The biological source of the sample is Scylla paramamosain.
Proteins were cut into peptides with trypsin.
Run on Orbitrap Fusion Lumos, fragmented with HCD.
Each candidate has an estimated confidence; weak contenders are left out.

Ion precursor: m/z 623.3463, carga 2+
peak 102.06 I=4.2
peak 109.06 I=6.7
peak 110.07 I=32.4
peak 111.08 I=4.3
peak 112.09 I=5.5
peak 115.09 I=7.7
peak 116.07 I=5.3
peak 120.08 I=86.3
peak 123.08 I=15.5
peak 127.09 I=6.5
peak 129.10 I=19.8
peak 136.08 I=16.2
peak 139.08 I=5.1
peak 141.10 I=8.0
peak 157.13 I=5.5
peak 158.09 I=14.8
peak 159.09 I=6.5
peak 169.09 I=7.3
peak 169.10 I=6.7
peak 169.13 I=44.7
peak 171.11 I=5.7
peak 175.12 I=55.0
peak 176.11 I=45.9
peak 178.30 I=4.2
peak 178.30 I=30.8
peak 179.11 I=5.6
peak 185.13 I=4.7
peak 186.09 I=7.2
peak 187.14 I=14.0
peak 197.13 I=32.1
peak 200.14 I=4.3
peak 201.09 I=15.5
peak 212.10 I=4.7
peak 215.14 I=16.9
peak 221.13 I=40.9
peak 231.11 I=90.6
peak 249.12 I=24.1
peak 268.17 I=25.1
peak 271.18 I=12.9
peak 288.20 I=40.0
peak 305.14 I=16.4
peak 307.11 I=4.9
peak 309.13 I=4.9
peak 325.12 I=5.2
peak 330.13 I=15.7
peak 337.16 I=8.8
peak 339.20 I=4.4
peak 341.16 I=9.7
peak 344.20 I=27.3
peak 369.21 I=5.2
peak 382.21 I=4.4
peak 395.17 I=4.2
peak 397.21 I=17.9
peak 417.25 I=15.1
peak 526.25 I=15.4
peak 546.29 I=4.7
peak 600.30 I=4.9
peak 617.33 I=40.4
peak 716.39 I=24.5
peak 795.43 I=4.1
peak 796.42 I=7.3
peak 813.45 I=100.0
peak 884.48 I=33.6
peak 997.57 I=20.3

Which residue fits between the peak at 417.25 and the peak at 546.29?
Gap of 129.04 observed, consistent with residue mass 129.04 for glutamate (E).

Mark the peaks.
175.12 y1 +R
288.20 y2 +L
417.25 y3 +E
546.29 y4 +E
617.33 y5 +A
716.39 y6 +V
813.45 y7 +P
884.48 y8 +A
997.57 y9 +L
249.12 b2 +FT
158.09 y1-NH3
271.18 y2-NH3
600.30 y5-NH3
795.43 y7-H2O
796.42 y7-NH3
231.11 b2-H2O
344.20 b3-H2O
221.13 a2
141.10 int AP-CO
157.13 int LA-CO
169.10 int AP
169.13 int PV-CO
171.11 int VA
185.13 int LA
187.14 int TL-CO
197.13 int PV
201.09 int AE
215.14 int TL
268.17 int APV
330.13 int AEE
339.20 int APVA
397.21 int PVAE
526.25 int PVAEE
102.06 imm(E)
112.09 imm(R-NH3)
120.08 imm(F)

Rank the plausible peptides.
FTLAPVAEELR
Certainty: near certain
Runners-up: nothing close

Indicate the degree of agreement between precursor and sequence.
We calculate m/z 623.3455, so the error is +1.3 ppm.

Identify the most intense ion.
It is y7 at m/z 813.45: the last 7 residues (PVAEELR), charge 1+.

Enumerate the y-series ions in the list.
y1, y2, y3, y4, y5, y6, y7, y8 and y9.